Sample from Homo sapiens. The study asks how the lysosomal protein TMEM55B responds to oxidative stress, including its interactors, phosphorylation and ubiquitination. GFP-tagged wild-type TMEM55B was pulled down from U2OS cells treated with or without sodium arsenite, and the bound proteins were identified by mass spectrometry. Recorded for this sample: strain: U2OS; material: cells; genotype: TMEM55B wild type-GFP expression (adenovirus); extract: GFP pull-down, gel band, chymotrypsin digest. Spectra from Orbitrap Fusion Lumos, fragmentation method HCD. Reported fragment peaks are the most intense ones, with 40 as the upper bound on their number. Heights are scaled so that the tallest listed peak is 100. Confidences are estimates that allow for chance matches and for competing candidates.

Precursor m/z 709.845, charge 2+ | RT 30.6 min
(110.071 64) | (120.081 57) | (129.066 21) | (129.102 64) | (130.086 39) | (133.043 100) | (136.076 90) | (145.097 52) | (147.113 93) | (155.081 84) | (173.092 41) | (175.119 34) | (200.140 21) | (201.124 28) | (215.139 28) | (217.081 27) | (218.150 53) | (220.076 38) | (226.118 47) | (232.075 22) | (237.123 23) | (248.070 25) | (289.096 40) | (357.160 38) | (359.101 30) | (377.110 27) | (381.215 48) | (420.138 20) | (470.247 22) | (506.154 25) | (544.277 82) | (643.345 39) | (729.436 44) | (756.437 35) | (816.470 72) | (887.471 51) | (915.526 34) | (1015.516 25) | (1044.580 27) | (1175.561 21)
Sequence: ATAC[Carbamidomethyl]QMLVYYAK, almost certain
Bonds covered: 9 of 11; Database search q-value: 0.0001; Taxon: Homo sapiens; Order not fixed by the main ion series: A1-T2, C4-Q5
Fragment assignments:
m/z 129.102: y1-H2O
m/z 130.086: y1-NH3
m/z 133.043: imm C(cam)
m/z 136.076: imm Y
m/z 145.097: a2
m/z 147.113: y1
m/z 155.081: b2-H2O
m/z 173.092: b2
m/z 200.140: y2-H2O
m/z 201.124: y2-NH3
m/z 218.150: y2
m/z 226.118: b3-H2O
m/z 232.075: int(AC[Carbamidomethyl])
m/z 289.096: int(C[Carbamidomethyl]Q)
m/z 381.215: y3
m/z 420.138: int(C[Carbamidomethyl]QM)
m/z 544.277: y4
m/z 643.345: y5
m/z 756.437: y6
m/z 887.471: y7
m/z 1175.561: y9